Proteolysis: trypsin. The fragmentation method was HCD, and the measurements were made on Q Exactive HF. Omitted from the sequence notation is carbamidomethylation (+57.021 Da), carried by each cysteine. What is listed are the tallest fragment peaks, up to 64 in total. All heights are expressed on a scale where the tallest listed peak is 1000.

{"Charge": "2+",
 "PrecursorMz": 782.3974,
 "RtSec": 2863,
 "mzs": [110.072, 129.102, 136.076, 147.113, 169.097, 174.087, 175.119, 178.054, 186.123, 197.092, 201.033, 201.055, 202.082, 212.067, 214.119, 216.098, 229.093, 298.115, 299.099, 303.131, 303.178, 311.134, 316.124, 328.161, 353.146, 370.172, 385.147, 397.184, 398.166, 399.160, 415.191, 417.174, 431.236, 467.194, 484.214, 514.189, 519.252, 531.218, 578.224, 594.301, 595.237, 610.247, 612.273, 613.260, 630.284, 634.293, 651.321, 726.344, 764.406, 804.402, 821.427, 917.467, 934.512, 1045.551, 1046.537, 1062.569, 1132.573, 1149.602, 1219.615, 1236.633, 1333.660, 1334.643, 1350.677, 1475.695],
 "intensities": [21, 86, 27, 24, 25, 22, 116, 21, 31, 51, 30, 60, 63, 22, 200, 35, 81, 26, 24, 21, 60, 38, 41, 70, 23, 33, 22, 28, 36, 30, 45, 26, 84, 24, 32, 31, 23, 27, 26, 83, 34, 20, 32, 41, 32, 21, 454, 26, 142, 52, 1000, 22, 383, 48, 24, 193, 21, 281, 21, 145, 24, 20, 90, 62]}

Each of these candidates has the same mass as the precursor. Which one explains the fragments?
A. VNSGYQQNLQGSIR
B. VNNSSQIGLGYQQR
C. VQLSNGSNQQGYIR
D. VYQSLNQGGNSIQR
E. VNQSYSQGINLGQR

The answer is VNNSSQIGLGYQQR, option B.

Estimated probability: 0.99
Ion assignments: 136.076 (immonium Y); 174.087 (int NS-28); 175.119 (y1); 186.123 (a2); 197.092 (b2-17); 202.082 (int NS); 214.119 (b2); 216.098 (int SQ); 229.093 (int NN); 298.115 (int NNS-18); 303.131 (int SSQ); 303.178 (y2); 311.134 (b3-17); 316.124 (int NNS); 328.161 (b3); 397.184 (b4-18); 398.166 (b4-17); 415.191 (b4); 417.174 (int NSSQ); 431.236 (y3); 484.214 (b5-18); 594.301 (y4); 612.273 (b6-18); 613.260 (b6-17); 630.284 (b6); 634.293 (y5-17); 651.321 (y5); 726.344 (b7-17); 764.406 (y6); 804.402 (y7-17); 821.427 (y7); 934.512 (y8); 1045.551 (y9-17); 1062.569 (y9); 1132.573 (y10-17); 1149.602 (y10); 1219.615 (y11-17); 1236.633 (y11); 1333.660 (y12-17); 1350.677 (y12)